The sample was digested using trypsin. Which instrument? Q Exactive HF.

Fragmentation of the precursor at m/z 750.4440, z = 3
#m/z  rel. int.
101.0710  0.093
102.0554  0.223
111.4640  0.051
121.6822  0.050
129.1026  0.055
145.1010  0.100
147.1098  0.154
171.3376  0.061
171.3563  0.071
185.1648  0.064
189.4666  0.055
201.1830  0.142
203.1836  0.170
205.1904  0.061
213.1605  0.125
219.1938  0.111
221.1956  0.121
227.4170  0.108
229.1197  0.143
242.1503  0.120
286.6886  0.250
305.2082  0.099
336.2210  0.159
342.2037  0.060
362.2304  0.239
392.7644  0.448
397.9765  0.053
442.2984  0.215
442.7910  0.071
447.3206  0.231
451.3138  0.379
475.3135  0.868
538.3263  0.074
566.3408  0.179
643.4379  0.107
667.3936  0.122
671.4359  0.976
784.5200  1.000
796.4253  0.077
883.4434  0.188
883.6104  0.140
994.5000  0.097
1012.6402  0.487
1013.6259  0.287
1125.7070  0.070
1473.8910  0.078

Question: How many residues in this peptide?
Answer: 15 residues in total.

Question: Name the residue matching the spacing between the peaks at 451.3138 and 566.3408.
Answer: With a residue mass of 115.0269, aspartate (D) matches the gap of 115.0270.

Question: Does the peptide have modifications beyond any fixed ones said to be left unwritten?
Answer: Yes (an iTRAQ 8-plex tag on the N-terminus and an iTRAQ 8-plex tag on K15).

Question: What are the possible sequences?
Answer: (+304.21)-GLPVLVELLQSETDK(+304.21), 99%

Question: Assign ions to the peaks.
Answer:
mz,ion
101.0710,immonium Q
102.0554,immonium E
305.2082,tag ion
362.2304,b1+
447.3206,a2+
451.3138,y1+
475.3135,b2+
566.3408,y2+
643.4379,a4+
667.3936,y3+
671.4359,b4+
784.5200,b5+
796.4253,y4+
994.5000,y6-NH3+
1012.6402,b7+
1125.7070,b8+